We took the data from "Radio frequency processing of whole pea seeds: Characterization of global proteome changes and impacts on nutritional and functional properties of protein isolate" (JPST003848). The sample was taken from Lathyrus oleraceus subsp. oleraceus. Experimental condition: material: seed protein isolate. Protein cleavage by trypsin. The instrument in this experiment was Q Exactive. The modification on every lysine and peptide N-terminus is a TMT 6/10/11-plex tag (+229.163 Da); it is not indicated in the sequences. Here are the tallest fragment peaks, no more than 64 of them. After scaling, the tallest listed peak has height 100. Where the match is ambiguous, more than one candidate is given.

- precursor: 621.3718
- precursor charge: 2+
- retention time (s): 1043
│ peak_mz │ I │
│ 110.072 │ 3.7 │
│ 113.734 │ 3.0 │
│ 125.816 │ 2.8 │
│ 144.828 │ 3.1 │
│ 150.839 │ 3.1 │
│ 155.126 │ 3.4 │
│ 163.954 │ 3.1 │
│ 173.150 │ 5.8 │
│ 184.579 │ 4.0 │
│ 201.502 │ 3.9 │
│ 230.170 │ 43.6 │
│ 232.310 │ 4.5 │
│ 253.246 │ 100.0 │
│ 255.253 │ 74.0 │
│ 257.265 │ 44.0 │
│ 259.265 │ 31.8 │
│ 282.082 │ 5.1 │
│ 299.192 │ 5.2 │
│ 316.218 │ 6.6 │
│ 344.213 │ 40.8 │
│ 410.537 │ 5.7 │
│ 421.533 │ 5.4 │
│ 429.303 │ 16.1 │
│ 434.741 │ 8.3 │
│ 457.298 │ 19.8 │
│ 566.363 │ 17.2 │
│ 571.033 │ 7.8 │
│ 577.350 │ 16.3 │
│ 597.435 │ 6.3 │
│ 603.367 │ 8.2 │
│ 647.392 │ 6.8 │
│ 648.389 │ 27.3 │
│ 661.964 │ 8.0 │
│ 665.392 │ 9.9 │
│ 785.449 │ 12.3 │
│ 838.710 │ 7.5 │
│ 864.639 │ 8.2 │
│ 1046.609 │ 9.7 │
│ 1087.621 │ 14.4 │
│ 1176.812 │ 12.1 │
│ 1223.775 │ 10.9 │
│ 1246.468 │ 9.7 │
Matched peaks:
110.072 → immonium H
230.170 → cleaved tag
316.218 → a1
344.213 → b1
429.303 → a2
457.298 → b2
566.363 → a3
577.350 → y4
648.389 → y5
665.392 → b4
785.449 → y6
Peptide call: NLHASGGK (98%)
Modifications: only the fixed ones | Formula: C48[13C]8H94N14[15N]2O15 | Monoisotopic mass: 1240.7294 Da | Measured neutral mass: 1240.729 Da | Order not fixed by the main ion series: S5-K8